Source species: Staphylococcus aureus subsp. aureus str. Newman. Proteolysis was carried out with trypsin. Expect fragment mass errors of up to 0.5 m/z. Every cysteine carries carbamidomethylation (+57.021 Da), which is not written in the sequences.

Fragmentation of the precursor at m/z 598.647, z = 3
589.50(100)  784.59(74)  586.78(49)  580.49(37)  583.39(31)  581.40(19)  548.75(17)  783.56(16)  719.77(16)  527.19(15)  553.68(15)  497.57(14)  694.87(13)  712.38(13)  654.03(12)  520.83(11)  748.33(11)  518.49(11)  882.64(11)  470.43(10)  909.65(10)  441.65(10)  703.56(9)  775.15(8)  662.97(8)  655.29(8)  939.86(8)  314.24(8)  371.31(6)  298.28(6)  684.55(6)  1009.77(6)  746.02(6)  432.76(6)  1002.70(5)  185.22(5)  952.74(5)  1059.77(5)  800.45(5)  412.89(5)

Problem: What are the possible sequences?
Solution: ASIVVEAANGPTTPEATR[+10.0083] [0.99]

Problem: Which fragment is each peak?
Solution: y(12)-H2O++ = 589.50 | y(5) = 583.39 | b(15)++ = 719.77 | y(10)++ = 527.19 | y(14)++ = 712.38 | y(13)-H2O++ = 654.03 | y(10)-H2O++ = 518.49 | y(8) = 882.64 | b(5) or y(9)++ = 470.43 | y(14)-H2O++ = 703.56 | y(13)++ = 662.97 | b(14)++ = 655.29 | b(4) = 371.31 | y(6) = 684.55 | b(11) = 1009.77 | b(16)-H2O++ = 746.02 | y(1) = 185.22

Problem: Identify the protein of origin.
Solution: NAD-specific glutamate dehydrogenase (gluD, Q99VD0), residues 308 to 325.